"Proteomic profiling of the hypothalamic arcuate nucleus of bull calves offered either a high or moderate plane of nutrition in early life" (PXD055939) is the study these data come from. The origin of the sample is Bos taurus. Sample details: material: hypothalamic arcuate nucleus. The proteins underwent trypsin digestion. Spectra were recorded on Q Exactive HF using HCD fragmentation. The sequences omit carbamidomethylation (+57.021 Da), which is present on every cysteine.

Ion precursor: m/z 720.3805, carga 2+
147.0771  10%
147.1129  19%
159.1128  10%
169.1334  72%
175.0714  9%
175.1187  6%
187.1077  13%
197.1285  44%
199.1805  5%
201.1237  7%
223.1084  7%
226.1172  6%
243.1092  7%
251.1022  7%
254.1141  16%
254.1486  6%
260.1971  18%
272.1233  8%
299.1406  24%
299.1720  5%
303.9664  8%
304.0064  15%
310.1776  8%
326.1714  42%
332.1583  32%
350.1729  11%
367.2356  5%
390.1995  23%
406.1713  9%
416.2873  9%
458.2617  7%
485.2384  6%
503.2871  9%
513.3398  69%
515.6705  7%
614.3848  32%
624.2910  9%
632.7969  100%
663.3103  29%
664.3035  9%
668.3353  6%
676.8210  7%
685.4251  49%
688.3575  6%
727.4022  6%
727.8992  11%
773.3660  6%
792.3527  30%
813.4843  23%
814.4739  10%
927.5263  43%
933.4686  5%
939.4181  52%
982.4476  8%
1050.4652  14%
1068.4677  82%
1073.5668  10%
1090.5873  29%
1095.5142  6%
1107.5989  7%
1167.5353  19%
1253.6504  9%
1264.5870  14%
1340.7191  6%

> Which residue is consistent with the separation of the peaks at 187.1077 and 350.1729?
Here the gap is 163.0652, a match for tyrosine (Y) with its residue mass of 163.0633.

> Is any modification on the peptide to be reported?
No, none to report.

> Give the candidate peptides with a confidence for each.
VSYYNQATPGVLK (99%)

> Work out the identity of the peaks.
  513.34 y5
  685.43 y7
  927.53 y9
  332.16 b3-H2O
  614.38 y6
  1090.59 y10
  813.48 y8
  147.11 y1
  260.20 y2
  187.11 b2
  350.17 b3
  159.11 a2
  1073.57 y10-NH3
  416.29 y4
  406.17 YNQ internal
  1253.65 y11
  254.15 PGV internal
  367.24 PGVL internal
Looks chimeric with: SSPVEFECINEK, charge 2, m/z 719.83; its peaks: b2 175.07, b3 272.12, y3 390.20, y5 663.31, y6 792.35, y7 939.42, y8 1068.47, y9 1167.54, y10 1264.59